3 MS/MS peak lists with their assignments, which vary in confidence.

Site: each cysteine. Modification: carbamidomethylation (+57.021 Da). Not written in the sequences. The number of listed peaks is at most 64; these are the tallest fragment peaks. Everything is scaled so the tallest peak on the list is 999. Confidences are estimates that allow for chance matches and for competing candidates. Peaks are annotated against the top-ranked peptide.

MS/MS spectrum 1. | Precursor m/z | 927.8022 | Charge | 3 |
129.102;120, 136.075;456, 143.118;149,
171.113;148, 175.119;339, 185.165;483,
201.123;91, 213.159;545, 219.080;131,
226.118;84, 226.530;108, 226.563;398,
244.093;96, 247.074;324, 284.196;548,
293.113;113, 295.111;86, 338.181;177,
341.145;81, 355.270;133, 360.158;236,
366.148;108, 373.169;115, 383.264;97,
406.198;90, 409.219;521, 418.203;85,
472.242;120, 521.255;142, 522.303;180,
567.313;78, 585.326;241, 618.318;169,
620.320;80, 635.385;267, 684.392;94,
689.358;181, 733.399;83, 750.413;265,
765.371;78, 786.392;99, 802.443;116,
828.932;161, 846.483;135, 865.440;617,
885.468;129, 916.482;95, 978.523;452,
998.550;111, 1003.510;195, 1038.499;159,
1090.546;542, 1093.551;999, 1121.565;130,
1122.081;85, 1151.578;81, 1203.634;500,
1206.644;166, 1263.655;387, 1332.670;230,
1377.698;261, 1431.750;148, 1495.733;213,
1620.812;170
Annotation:
  175.119 y1 +R
  338.181 y2 +Y
  409.219 y3 +A
  522.303 y4 +I
  635.385 y5 +L
  750.413 y6 +D
  865.440 y7 +D
  978.523 y8 +I
  1093.551 y9 +D
  1206.644 y10 +L
  1263.655 y11 +G
  1377.698 y12 +N
  689.358 y12^2
  213.159 b2 +IV
  284.196 b3 +A
  383.264 b4 +V
  585.326 b6 +SD
  684.392 b7 +V
  885.468 b10 +SGG
  998.550 b11 +L
  567.313 b6-H2O
  185.165 a2
  355.270 a4
  143.118 int. VA-CO
  171.113 int. VA
  244.093 int. NE
  373.169 int. AVSD
  136.075 imm. Y
Ranking: {"IVAVSDVSGGLYNENGLDIDDLIAYR": 0.99}
Chemical formula: C122H193N31O43; Precursor error: -0.7 ppm; Explained intensity: 59%; Organism: Fervidobacterium pennivorans

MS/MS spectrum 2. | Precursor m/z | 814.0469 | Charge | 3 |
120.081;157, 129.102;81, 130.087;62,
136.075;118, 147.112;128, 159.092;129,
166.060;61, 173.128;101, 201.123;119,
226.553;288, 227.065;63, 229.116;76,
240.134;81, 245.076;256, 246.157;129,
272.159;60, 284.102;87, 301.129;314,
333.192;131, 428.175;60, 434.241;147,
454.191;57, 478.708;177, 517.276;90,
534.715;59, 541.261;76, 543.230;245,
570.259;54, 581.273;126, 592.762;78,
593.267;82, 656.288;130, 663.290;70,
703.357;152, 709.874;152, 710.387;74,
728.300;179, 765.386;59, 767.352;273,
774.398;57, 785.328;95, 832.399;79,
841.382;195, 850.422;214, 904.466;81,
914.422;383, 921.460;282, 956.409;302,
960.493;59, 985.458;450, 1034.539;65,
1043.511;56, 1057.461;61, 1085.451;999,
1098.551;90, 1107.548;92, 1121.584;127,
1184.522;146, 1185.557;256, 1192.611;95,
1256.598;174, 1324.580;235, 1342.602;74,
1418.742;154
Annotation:
  147.112 y1 +K
  333.192 y2 +W
  434.241 y3 +T
  581.273 y4 +M(ox)
  767.352 y5 +W
  914.422 y6 +F
  985.458 y7 +A
  1098.551 y8 +L
  301.129 b2 +YH
  728.300 b6
  841.382 b7 +L
  956.409 b8 +D
  478.708 b8^2
  1085.451 b9 +E
  543.230 b9^2
  1184.522 b10 +V
  592.762 b10^2
  129.102 y1-H2O
  130.087 y1-NH3
  517.276 y4-CH4SO
  703.357 y5-CH4SO
  850.422 y6-CH4SO
  921.460 y7-CH4SO
  1034.539 y8-CH4SO
  541.261 y8-NH3^2
  1192.611 y10-CH4SO
  534.715 b9-NH3^2
  1324.580 b12-H2O
  663.290 b12-NH3^2
  1057.461 a9
  173.128 int. SL-CO
  201.123 int. SL
  227.065 int. DE-H2O
  229.116 int. LD
  245.076 int. DE
  272.159 int. ASL
  428.175 int. PDTN
  656.288 int. PDTNLD
  120.081 imm. F
  136.075 imm. Y
  159.092 imm. W
  593.267 b10^2 iso1
Ranking: {"YHPDTNLDEVASLAFWM(ox)TWK": 0.99}
Chemical formula: C113H158N26O33S; Precursor error: -0.7 ppm; Explained intensity: 76%; Organism: Fervidobacterium pennivorans

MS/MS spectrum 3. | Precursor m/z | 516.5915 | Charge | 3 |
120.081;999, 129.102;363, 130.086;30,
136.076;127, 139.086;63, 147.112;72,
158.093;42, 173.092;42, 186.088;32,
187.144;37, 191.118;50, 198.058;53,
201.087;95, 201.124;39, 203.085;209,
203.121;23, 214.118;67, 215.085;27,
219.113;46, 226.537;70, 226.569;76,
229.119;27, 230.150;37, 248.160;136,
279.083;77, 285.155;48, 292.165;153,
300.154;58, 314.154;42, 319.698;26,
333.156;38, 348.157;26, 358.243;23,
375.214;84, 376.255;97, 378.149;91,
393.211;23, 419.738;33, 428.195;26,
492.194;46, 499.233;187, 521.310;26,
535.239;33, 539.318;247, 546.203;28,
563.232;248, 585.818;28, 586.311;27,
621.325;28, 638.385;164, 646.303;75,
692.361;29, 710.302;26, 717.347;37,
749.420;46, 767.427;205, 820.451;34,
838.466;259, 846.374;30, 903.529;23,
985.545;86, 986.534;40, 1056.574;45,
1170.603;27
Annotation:
  147.112 y1 +K
  248.160 y2 +T
  376.255 y3 +K
  539.318 y4 +Y
  638.385 y5 +V
  319.698 y5^2
  767.427 y6 +E
  838.466 y7 +A
  419.738 y7^2
  985.545 y8 +F
  1056.574 y9 +A
  1170.603 y10 +N
  585.818 y10^2
  279.083 b2 +M(ox)M
  378.149 b3 +V
  492.194 b4 +N
  563.232 b5 +A
  710.302 b6 +F
  129.102 y1-H2O
  130.086 y1-NH3
  230.150 y2-H2O
  358.243 y3-H2O
  521.310 y4-H2O
  749.420 y6-H2O
  375.214 y6-H2O^2
  820.451 y7-H2O
  692.361 y12-NH3^2
  215.085 b2-CH4SO
  314.154 b3-CH4SO
  428.195 b4-CH4SO
  499.233 b5-CH4SO
  546.203 b5-NH3
  646.303 b6-CH4SO
  535.239 a5
  158.093 int. NA-CO
  173.092 int. AE-CO
  186.088 int. NA
  191.118 int. AF-CO
  201.087 int. AE
  201.124 int. EV-CO
  214.118 int. VN
  219.113 int. AF
  229.119 int. EV
  285.155 int. VNA
  292.165 int. YK
  300.154 int. AEV
  333.156 int. NAF
  348.157 int. FAE
  393.211 int. YKT
  120.081 imm. F
  136.076 imm. Y
Ranking: {"M(ox)MVNAFAEVYKTK": 0.70, "MM(ox)VNAFAEVYKTK": 0.30}
These differ only in where the modification sits.
Organism: Fervidobacterium pennivorans

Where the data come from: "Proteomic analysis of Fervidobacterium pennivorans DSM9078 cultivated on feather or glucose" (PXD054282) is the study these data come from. The sample material stems from Fervidobacterium pennivorans DSM 9078. Digestion of the proteins employed trypsin. Acquisition was done on Orbitrap Exploris 480.